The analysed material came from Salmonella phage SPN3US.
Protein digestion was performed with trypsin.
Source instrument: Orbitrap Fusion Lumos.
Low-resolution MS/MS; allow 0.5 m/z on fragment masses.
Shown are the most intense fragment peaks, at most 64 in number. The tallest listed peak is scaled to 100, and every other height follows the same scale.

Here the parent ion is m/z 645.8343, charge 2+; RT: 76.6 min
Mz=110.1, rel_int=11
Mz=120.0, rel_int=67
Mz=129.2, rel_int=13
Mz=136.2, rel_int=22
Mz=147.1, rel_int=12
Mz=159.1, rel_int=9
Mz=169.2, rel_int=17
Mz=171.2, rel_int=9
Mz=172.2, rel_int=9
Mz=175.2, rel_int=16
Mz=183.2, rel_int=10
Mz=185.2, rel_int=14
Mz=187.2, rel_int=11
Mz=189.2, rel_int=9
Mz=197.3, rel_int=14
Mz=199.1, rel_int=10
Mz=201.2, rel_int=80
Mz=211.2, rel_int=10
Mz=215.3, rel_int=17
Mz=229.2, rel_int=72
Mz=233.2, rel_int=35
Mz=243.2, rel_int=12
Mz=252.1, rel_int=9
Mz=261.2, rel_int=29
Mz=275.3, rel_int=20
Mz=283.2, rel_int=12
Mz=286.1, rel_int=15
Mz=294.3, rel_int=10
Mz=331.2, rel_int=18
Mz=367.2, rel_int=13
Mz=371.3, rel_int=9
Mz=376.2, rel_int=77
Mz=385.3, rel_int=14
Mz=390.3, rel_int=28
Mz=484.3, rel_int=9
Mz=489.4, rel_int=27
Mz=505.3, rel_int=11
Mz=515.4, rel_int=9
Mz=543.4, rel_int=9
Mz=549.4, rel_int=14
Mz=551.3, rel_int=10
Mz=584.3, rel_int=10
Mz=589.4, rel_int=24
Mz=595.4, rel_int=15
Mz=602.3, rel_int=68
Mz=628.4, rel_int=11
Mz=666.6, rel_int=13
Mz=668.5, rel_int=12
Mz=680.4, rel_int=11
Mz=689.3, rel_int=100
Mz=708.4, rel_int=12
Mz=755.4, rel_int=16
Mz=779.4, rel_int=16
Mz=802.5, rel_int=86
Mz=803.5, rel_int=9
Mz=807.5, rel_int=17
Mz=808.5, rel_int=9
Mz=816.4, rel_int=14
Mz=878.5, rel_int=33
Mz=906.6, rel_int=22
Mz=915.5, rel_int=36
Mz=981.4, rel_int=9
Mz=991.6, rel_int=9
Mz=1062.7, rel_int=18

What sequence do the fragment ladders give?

Given a precursor m/z of 645.8343 and a charge of 2+, the neutral mass equals 1289.654 Da.

In the y series, reading runs from the C-terminus and begins at water plus a proton (19.018):
y1 147.1: +128.1 = K/Q
y? 275.3: +128.2 = perhaps K/Q, or A + G (order unknown)
y? 390.3: +115.0 = D
y? 505.3: +115.0 = D
y? 602.3: +97.0 = P
y? 689.3: +87.0 = S
y? 802.5: +113.2 = L/I
y? 915.5: +113.0 = L/I
y? 1062.7: +147.2 = F
End of the y ladder to MH+: 228.0 = perhaps D + L/I, or E + V, or M + P, or N + N (order unknown)

b ions read from the N-terminal end; the starting point is a proton (1.007):
b2 229.2: +228.2 = perhaps D + L/I, or E + V, or M + P, or N + N (order unknown)
b3 376.2: +147.0 = F
b4 489.4: +113.2 = L/I

From these steps alone: [gap 228.2]FLLSPDD[gap 128.2](K/Q). L = Leu or Ile.

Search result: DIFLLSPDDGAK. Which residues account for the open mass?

228.2: DI, 228.111 by calculation
128.2: GA, 128.059 by calculation
Calculated mass 1289.650 Da; observed 1289.654 Da.

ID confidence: 99%
Marked peaks:
mz,ion
120.0,imm F
129.2,y1-H2O
147.1,y1
201.2,a2
211.2,b2-H2O
229.2,b2
275.3,y3
376.2,b3
390.3,y4
489.4,b4
505.3,y5
584.3,b5-H2O or y6-H2O
602.3,y6
689.3,y7
802.5,y8
803.5,y8 isotope
915.5,y9
1062.7,y10